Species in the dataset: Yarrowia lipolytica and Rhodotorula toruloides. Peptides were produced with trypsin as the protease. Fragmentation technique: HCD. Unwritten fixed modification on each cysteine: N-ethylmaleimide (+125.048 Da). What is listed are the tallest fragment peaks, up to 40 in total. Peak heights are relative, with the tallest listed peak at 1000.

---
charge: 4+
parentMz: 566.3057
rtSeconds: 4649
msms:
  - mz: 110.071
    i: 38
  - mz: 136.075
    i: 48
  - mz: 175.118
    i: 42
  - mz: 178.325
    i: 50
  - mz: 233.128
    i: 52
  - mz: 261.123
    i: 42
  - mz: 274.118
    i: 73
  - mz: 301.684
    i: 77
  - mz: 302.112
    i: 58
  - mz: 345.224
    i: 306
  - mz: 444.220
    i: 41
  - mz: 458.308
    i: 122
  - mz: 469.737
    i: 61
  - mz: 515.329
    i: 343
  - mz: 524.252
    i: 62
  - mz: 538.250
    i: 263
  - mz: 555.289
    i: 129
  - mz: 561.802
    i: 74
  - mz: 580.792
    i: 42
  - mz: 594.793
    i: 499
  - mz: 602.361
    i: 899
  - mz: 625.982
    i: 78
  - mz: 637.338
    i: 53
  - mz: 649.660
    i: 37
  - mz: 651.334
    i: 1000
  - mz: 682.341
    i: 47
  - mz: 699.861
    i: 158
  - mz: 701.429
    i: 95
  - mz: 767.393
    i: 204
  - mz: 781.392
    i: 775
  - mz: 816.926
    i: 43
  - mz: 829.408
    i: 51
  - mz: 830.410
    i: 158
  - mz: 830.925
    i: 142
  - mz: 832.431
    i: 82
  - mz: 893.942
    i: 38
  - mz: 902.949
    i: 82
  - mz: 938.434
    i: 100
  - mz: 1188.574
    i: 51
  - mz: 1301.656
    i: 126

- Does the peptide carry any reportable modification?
  The answer is no.

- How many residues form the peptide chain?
  The peptide has 20 residues.

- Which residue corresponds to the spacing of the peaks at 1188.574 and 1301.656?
  Between the peaks lies a gap of 113.082, matching leucine or isoleucine (L/I), for which the residue mass is 113.084.

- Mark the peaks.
  175.118	y1
345.224	y3
458.308	y4
515.329	y5
602.361	y6
301.684	y6++
701.429	y7
444.220	b4
938.434	b8
538.250	b9++
1188.574	b10
594.793	b10++
1301.656	b11
651.334	b11++
699.861	b12++
781.392	b13++
830.925	b14++
902.949	b16++
893.942	b16-H2O++
561.802	prec-H2O++++
233.128	int(PY-CO)
261.123	int(PY)
110.071	imm H
136.075	imm Y

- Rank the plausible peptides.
  ATRDPYYAHLLPYVSGLGLR (firm)